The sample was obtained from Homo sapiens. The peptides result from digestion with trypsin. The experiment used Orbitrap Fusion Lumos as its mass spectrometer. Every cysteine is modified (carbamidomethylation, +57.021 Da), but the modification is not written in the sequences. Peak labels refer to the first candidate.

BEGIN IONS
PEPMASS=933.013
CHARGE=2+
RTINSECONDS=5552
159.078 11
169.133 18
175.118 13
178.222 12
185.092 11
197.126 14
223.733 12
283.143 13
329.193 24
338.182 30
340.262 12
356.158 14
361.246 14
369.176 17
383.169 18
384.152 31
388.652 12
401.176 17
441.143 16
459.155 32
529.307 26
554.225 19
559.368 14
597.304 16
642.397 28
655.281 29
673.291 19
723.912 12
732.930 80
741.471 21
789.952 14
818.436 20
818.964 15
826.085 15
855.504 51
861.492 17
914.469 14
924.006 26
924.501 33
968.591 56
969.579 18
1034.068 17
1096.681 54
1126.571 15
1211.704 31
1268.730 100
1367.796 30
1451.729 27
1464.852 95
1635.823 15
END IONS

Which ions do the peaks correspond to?
| m/z | ion |
|---|---|
| 159.078 | b2 |
| 169.133 | int. PV-28 |
| 175.118 | y1 |
| 197.126 | int. PV |
| 329.193 | y3 |
| 369.176 | int. PVGD |
| 383.169 | b5-18 |
| 384.152 | b5-17 |
| 401.176 | b5 |
| 529.307 | y5 |
| 597.304 | b7 |
| 642.397 | y6 |
| 723.912 | y14-18^2 |
| 732.930 | y14^2 |
| 741.471 | y7 |
| 789.952 | y15^2 |
| 855.504 | y8 |
| 924.006 | parent-18^2 |
| 924.501 | parent-17^2 |
| 968.591 | y9 |
| 1096.681 | y10 |
| 1211.704 | y11 |
| 1268.730 | y12 |
| 1367.796 | y13 |
| 1464.852 | y14 |

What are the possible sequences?
TGAGNPVGDKLNVITVGPR
Match confidence: 99%

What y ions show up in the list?
y1, y3, y5, y6, y7, y8, y9, y10, y11, y12, y13, y14 and y15.

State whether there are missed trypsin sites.
Count: 1. Location: after K10.

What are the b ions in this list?
b2, b5 and b7.

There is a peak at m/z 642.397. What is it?
m/z 642.397, ion y6, the last 6 residues (ITVGPR), charge 1+.